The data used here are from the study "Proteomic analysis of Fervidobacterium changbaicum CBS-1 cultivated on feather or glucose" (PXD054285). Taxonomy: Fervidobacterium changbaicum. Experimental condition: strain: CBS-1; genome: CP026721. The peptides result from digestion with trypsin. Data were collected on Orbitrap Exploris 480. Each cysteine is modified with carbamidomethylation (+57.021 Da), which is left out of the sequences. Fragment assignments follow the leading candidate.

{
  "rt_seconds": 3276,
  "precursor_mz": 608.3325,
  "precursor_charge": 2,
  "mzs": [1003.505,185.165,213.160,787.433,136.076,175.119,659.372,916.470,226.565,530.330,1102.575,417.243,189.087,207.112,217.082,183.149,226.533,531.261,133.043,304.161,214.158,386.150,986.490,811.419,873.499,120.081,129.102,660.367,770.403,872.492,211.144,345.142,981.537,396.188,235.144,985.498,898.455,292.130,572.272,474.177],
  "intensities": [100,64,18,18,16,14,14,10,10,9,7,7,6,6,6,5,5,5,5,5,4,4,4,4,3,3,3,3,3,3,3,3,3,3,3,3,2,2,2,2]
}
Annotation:
175.119	y1
304.161	y2
417.243	y3
530.330	y4
659.372	y5
787.433	y6
916.470	y7
1003.505	y8
1102.575	y9
213.160	b2
770.403	y6-17
898.455	y7-18
985.498	y8-18
185.165	a2
189.087	SE-28 internal
217.082	SE internal
345.142	SEQ internal
Likeliest peptide: LVSEQELLER
Est. probability: 0.99
Theoretical neutral mass: 1214.6507 Da; Bonds covered: 9 of 9; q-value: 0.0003; From protein: Tyrosine--tRNA ligase (tyrS, A0ABX5QT31); Protein positions: 22-31; Peptide ends: one end was not made by the enzyme; Residues the ladder does not order: none